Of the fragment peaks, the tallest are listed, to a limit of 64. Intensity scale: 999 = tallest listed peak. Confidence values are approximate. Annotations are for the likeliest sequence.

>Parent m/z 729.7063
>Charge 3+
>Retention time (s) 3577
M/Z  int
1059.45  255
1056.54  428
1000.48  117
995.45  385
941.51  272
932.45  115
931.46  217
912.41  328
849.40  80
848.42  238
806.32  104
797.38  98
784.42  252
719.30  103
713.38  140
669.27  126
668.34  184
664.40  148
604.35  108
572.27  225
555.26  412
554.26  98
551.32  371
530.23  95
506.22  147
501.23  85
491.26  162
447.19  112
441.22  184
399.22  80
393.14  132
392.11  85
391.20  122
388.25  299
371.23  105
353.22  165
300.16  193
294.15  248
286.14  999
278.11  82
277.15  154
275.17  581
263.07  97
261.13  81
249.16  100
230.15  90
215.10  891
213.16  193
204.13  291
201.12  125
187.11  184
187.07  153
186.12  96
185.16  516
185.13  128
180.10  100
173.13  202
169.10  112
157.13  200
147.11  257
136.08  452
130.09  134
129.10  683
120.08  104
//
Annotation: 147.11 is y1 +K | 204.13 is y2 +G | 275.17 is y3 +A | 388.25 is y4 +I | 551.32 is y5 +Y | 664.40 is y6 +I | 941.51 is y9 +GGY | 1056.54 is y10 +D | 213.16 is b2 +IV | 713.38 is b7 | 784.42 is b8 +A | 931.46 is b9 +M(+15.99) | 129.10 is y1-H2O | 130.09 is y1-NH3 | 186.12 is y2-H2O | 187.11 is y2-NH3 | 371.23 is y4-NH3 | 1000.48 is b10-H2O | 501.23 is b10-NH3 2+ | 185.16 is a2 | 278.11 is internal GGY | 391.20 is internal GGYI | 393.14 is internal DGGY | 136.08 is immonium Y
Hits:
1. IVKGEADAM(+15.99)SLDGGYIYIAGK [almost certain, 99%]
Modifications: oxidation on M9
Precursor mass error: +1.9 ppm
Matched intensity: 44%
Probably mixed in: VDALM(+15.99)DEINFM(+15.99)K, 2+, precursor 729.34. Ions: 215.10 is b2 | 286.14 is b3 | 294.15 is y2 | 399.22 is b4 | 555.26 is y4 | 668.34 is y5 | 912.41 is y7 | 1059.45 is y8

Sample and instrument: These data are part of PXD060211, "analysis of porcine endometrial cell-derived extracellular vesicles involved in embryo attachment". Source species: Sus scrofa domesticus. Experimental condition: strain: primary endometrial cells; material: extracellular vesicles from cell culture medium; medium: DMEM without fetal bovine serum. Proteolytic enzyme: trypsin. The spectra were recorded on Q Exactive.